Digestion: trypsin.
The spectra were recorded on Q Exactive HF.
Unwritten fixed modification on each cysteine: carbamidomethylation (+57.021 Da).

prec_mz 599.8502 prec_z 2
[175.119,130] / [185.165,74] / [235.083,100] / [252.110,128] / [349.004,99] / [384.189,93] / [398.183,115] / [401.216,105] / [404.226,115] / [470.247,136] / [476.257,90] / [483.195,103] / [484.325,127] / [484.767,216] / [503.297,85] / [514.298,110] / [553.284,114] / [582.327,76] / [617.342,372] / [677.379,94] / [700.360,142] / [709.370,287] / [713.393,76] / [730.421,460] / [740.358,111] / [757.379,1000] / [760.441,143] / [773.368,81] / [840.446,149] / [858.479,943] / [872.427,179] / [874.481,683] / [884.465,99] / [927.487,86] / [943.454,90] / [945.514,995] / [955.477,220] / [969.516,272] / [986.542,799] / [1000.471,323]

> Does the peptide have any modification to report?
Nope.

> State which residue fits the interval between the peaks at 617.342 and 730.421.
Gap 113.079: leucine or isoleucine (L/I), residue mass 113.084.

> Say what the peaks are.
175.12 (y1), 404.23 (y3), 503.30 (y4), 617.34 (y5), 730.42 (y6), 858.48 (y7), 986.54 (y8), 713.39 (y6-NH3), 969.52 (y8-NH3), 484.77 (y8-H2O^2+), 185.17 (a2)

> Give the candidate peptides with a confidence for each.
VLQQLNVTQR
Conf.: 99%
Lower-ranked matches: none